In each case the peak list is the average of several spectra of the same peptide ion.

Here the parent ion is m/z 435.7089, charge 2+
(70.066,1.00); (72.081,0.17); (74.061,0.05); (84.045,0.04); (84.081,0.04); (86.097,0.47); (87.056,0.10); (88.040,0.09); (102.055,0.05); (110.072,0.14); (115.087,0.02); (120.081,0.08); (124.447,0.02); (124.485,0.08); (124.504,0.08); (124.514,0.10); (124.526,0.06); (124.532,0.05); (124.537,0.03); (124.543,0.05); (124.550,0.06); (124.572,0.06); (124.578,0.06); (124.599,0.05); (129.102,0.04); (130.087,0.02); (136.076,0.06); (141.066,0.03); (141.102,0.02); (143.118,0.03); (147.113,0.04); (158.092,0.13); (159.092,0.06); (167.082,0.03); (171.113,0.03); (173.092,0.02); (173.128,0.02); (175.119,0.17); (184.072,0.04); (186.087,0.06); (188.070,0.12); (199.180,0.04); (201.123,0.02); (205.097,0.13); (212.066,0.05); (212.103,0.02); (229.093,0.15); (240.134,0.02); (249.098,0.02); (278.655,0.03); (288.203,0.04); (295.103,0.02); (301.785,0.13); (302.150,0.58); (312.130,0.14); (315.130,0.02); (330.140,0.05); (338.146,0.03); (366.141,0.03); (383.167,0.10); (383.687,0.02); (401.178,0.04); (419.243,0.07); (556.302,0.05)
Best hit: NNTAPAPW, probability 99%
PTMs: none
Chemical formula: C39H55N11O12
Calculated mass: 869.4032 Da
Explained intensity: 44%
Source protein: Leucine--tRNA ligase (leuS, P07813)
Taxon: Escherichia coli
Annotated peaks:
P immonium 70.066
T immonium 74.061
a1 87.056
W immonium 159.092
TA internal 173.092
y1 205.097
b2-NH3 212.066
b2 229.093
APA internal 240.134
y2 302.150
b3-H2O 312.130
b3 330.140
b4-H2O 383.167
b4 401.178

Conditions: The sample was obtained from Escherichia coli. These are HCD spectra.